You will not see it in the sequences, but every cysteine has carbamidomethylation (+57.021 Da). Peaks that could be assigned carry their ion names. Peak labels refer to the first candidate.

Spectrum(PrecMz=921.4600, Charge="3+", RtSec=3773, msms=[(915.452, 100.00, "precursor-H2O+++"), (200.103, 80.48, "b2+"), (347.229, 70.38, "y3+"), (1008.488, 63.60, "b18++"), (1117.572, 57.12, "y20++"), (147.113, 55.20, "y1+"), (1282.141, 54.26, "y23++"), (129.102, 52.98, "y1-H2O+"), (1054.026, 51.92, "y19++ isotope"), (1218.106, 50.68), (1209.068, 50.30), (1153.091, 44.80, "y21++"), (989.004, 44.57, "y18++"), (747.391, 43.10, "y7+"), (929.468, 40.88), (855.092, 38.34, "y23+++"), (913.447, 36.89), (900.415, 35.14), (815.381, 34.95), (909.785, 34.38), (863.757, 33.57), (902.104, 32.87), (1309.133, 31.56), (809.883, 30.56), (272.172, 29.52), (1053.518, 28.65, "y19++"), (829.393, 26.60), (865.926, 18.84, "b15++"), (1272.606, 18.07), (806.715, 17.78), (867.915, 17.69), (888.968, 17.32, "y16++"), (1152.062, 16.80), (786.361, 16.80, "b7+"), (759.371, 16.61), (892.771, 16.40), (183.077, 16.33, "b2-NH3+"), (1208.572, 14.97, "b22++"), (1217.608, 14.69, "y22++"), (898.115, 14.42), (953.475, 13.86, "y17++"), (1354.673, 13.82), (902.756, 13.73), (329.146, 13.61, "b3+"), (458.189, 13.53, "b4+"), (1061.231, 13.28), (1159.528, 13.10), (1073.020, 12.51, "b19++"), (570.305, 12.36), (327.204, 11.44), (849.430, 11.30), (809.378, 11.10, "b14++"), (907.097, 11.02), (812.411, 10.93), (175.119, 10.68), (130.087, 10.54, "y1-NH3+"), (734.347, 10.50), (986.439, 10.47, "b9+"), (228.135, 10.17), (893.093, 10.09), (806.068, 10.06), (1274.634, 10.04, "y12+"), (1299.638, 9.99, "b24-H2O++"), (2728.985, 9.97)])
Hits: {"AQEEAKEAEMSRKELGLDEGVDSLK": 0.99}
Chemical formula: C114H192N32O45S
Precursor error: +5.1 ppm
Protein match: DnaJ homolog subfamily C member 9 (DNAJC9, Q8WXX5)
Species: Homo sapiens
Order not fixed by the main ion series: A1-Q2, M10-K13, G16-D18, G20-D22, S23-L24

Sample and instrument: Taxonomy: Homo sapiens. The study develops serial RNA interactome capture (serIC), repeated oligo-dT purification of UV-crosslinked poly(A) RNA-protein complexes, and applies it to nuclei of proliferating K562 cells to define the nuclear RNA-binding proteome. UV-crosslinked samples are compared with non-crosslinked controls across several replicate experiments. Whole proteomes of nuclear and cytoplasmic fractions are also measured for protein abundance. Sample conditions: strain: K562; material: cytoplasmic fraction; extract: total protein; method: nanoLC-MS/MS Q Exactive Plus, data-dependent. Protease for the digest: trypsin. The peptide ions were fragmented by HCD.